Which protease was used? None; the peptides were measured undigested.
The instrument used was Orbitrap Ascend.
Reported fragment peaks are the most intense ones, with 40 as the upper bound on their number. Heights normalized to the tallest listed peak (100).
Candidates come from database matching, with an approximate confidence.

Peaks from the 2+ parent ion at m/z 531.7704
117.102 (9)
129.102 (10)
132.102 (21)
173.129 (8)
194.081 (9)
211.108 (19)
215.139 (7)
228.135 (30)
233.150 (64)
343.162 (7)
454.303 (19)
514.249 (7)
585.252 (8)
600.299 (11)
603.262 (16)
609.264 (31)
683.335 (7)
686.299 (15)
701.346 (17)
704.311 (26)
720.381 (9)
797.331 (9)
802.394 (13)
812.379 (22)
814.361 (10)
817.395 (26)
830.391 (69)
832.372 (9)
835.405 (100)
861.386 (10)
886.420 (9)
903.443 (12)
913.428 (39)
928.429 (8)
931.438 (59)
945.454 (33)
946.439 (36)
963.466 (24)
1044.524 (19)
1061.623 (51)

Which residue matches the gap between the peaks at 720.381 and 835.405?
The distance between the peaks is 115.024, which fits the residue mass of aspartate (D), 115.027.

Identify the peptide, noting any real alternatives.
1. VQDKETETL	0.99

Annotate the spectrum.
132.102 y1; 211.108 b2-NH3; 215.139 y2-H2O; 228.135 b2; 233.150 y2; 343.162 b3; 600.299 b5; 683.335 b6-H2O; 701.346 b6; 720.381 y6; 802.394 a7; 812.379 b7-H2O; 817.395 y7-H2O; 830.391 b7; 835.405 y7; 903.443 a8; 913.428 b8-H2O; 931.438 b8; 945.454 y8-H2O; 946.439 y8-NH3; 963.466 y8

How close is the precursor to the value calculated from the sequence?
The calculated m/z is 531.7693, so the error is +2.0 ppm.

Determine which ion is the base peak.
The m/z 835.405 peak is y7, meaning the last 7 residues (DKETETL), charge 1+.